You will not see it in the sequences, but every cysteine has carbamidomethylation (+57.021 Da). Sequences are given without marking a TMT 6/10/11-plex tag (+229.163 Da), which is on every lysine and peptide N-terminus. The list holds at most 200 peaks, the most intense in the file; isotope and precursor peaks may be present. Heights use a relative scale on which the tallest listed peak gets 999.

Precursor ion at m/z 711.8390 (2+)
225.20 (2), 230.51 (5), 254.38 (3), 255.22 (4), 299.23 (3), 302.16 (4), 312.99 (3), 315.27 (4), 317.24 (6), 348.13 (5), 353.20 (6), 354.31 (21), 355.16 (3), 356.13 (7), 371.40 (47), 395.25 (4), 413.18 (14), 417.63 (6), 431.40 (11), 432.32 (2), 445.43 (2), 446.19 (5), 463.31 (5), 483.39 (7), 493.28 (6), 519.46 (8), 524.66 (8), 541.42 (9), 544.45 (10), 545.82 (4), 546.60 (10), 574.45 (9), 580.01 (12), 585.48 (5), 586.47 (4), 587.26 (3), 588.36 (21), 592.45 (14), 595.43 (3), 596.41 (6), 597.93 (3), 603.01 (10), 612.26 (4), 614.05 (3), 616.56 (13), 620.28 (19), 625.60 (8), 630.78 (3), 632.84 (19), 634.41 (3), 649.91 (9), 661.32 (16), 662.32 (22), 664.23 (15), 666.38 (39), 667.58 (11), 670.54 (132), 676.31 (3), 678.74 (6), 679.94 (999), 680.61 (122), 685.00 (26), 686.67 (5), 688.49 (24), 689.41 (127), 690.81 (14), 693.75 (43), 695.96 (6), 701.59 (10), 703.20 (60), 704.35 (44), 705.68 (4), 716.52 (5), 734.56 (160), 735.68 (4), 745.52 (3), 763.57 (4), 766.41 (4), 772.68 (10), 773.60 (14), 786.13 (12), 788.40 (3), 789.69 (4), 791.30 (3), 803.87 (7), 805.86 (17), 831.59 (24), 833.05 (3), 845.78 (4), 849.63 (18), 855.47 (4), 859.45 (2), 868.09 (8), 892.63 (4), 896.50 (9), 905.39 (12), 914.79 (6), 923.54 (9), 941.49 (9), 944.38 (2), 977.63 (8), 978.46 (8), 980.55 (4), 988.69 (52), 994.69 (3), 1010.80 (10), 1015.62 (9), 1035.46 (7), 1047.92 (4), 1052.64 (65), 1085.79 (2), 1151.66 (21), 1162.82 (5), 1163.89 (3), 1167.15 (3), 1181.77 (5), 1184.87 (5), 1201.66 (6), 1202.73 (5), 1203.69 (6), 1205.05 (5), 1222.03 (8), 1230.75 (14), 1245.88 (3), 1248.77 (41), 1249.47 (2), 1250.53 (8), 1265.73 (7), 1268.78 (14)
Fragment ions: 371.40 (y3); 734.56 (y6); 689.41 (b4); 1052.64 (b7); 1248.77 (b9); 354.31 (y3-NH3); 831.59 (y7-H2O); 703.20 (precursor-H2O^2); 355.16 (y3-NH3+i); 735.68 (y6+i)
Matches:
  SQEDM(ox)SEPVR	0.90
Mods: oxidation on M5; Calculated monoisotopic mass: 1421.6659 Da; Precursor error: -1.8 ppm; Share of listed intensity explained: 20%; Protein's organism: Mus musculus; Observed mass: 1421.663 Da; Order not fixed by the main ion series: S1-D4, M5-E7, P8-V9

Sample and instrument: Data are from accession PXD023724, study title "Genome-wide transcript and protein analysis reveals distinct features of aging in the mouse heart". Material from Mus musculus was analysed. Whole hearts lysed in SDS buffer, reduced/alkylated, methanol/chloroform precipitated, Lys-C/trypsin digested, TMT 10-plex labelled, basic reversed-phase fractionated into 24 fractions, LC-MS/MS on Orbitrap Fusion. Conditions of this sample: strain: Diversity Outbred; material: heart; mixed in run: 10 mice of ages 6, 12 and 18 months, both sexes. The digestion used trypsin. Fragmentation: CID; instrument: Orbitrap Fusion. Fragments were measured at unit resolution, so match them within 0.5 m/z.